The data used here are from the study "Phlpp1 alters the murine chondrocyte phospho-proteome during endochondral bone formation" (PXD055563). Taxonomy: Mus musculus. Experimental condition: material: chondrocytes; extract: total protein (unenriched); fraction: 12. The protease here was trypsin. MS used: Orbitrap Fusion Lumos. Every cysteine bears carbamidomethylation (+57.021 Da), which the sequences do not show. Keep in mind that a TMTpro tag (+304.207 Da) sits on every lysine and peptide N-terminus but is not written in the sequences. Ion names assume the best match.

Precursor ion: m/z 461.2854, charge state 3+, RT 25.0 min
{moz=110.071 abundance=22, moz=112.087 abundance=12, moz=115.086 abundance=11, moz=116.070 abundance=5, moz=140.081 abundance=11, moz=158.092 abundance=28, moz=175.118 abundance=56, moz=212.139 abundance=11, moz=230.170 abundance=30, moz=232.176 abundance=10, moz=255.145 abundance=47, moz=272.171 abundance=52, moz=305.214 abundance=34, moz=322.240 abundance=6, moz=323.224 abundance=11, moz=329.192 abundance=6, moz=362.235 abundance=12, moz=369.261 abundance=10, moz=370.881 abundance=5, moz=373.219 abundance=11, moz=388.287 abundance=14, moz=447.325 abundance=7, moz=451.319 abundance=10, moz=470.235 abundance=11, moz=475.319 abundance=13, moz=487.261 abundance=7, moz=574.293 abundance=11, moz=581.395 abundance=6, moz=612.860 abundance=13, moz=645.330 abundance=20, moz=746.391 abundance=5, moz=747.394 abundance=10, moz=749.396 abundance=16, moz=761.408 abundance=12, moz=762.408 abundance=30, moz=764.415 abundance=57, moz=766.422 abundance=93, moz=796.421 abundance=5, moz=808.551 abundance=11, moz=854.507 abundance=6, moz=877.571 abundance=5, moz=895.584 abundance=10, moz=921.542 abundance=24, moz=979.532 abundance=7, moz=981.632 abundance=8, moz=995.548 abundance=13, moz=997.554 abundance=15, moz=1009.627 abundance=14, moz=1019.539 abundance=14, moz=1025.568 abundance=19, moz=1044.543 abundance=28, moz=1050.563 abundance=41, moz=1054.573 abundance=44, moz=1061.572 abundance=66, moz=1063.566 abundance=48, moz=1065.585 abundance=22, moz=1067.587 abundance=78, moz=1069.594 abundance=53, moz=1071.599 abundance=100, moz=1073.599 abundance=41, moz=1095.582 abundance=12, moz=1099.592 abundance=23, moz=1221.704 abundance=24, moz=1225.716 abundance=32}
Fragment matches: 175.118 -> y1 +R; 272.171 -> y2 +P; 373.219 -> y3 +T; 487.261 -> y4 +N; 574.293 -> y5 +S; 645.330 -> y6 +A; 369.261 -> b1++ +K; 808.551 -> b2 +A; 895.584 -> b3 +S; 1009.627 -> b4 +N; 158.092 -> y1-NH3; 255.145 -> y2-NH3; 470.235 -> y4-NH3; 877.571 -> b3-H2O; 981.632 -> a4; 112.087 -> imm(R-NH3); 305.214 -> intact tag
Best match: KASNTPR (0.99)
Modified residues: only the fixed ones; Chemical formula: C47[13C]14H106N14[15N]4O17; Theoretical neutral mass: 1380.8334 Da; Precursor mass error: +0.7 ppm; Cleavages seen: 6 of 6; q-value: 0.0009; Protein: Ribosomal L1 domain-containing protein 1 (Rsl1d1, Q8BVY0); Protein positions: 436-442; Species: Mus musculus